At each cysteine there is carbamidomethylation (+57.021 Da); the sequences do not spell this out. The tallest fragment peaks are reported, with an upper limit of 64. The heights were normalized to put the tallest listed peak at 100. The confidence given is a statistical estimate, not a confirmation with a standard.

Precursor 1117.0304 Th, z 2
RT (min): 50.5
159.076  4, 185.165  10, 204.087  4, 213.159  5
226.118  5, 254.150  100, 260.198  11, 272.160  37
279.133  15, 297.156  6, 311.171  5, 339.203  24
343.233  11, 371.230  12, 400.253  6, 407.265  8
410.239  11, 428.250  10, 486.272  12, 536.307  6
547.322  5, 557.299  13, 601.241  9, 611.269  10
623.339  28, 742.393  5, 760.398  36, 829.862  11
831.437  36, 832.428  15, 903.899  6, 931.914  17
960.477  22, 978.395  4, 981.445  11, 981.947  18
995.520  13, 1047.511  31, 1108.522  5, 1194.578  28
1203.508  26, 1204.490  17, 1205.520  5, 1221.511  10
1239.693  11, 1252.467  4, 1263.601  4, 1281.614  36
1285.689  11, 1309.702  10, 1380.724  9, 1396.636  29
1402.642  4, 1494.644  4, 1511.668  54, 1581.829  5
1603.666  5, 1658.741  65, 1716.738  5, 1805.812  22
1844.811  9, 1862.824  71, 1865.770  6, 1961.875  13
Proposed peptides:
- ASIVGFFDDSFSEAHSEFLK [secure]
PTMs: none
Backbone bonds with an ion: 17 of 19
Protein match: Protein disulfide-isomerase A3 (PDIA3, P30101)
Position in protein: 154-173
Species: Homo sapiens
Assignments: 254.150 = b3-H2O; 1862.824 = y16; 1658.741 = y14; 1511.668 = y13; 272.160 = b3; 1281.614 = y11; 760.398 = y6; 831.437 = y7; 1047.511 = y9; 1396.636 = y12; 1194.578 = y10; 623.339 = y5; 960.477 = y8; 1805.812 = y15; 981.947 = y17^2+ M+1; 931.914 = y16^2+; 1961.875 = y17; 371.230 = b4; 829.862 = y14^2+; 410.239 = b5-H2O; 343.233 = a4; 260.198 = y2; 981.445 = y17^2+; 428.250 = b5; 185.165 = internal IV-CO; 1844.811 = y16-H2O; 407.265 = y3; 536.307 = y4; 400.253 = a5; 1108.522 = p-NH3^2+; 213.159 = internal IV; 742.393 = y6-H2O; 1494.644 = y13-NH3; 1263.601 = y11-H2O; 159.076 = b2

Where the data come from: The sample comes from Homo sapiens. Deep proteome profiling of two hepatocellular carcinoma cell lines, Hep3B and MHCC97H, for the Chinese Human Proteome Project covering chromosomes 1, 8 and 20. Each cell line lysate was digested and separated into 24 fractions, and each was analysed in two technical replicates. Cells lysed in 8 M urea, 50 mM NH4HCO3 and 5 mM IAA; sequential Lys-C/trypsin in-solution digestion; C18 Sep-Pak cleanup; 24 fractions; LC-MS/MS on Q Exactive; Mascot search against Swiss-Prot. Sample details: run type: fraction series; strain: Hep3B; material: cells; health: hepatocellular carcinoma; method: Q Exactive, data-dependent LC-MS/MS; fraction: fraction 11. The fragmentation method was HCD.